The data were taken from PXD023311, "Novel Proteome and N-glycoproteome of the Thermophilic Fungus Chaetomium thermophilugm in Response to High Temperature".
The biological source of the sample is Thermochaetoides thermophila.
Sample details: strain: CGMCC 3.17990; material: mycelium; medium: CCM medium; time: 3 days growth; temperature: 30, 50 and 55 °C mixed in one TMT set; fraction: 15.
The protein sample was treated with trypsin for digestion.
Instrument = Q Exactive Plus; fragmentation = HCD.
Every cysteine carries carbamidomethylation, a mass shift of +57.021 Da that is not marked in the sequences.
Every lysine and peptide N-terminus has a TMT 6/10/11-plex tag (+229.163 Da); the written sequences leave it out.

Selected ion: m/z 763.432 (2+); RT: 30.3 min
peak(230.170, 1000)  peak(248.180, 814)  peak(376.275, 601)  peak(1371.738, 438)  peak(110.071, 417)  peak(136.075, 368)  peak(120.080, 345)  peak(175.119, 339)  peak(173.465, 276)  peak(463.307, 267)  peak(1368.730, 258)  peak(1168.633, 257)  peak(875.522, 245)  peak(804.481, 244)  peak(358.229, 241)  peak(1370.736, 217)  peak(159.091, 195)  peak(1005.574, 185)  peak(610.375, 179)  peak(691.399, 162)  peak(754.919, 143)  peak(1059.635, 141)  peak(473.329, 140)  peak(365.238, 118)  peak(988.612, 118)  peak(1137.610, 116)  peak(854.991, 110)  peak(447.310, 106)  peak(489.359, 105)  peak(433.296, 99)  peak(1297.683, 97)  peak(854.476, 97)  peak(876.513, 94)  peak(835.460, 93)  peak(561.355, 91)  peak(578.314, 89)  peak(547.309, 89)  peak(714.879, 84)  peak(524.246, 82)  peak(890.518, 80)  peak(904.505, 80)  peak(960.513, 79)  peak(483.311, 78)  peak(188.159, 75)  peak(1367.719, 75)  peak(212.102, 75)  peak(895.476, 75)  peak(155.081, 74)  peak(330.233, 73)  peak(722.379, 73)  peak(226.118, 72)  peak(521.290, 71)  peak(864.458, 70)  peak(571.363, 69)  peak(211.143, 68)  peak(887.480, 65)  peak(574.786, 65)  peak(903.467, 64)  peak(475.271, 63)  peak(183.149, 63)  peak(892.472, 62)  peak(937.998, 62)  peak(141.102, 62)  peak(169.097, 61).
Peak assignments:
m/z 175.119: y_1
m/z 722.379: y_6
m/z 835.460: y_7
m/z 1005.574: y_9
m/z 1168.633: y_10
m/z 358.229: b_1
m/z 521.290: b_2
m/z 578.314: b_3
m/z 691.399: b_4
m/z 804.481: b_5
m/z 875.522: b_6
m/z 988.612: b_7
m/z 1059.635: b_8
m/z 330.233: a_1
m/z 754.919: prec-NH3²⁺
m/z 136.075: immonium Y
m/z 230.170: tag ion
Candidate sequences:
#1 QYGLLALAYER, probability 0.99
PTMs: only the fixed ones
Elemental formula: C68[13C]4H113N16[15N]O19
Monoisotopic mass: 1524.8503 Da
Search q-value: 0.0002
Source protein: arginine--tRNA ligase (CTHT_0039930, G0S8Q1)
Protein positions: 210-220
Protein's organism: Chaetomium thermophilum
Precursor neutral mass: 1524.849 Da
Residues the ladder does not order: Y9-E10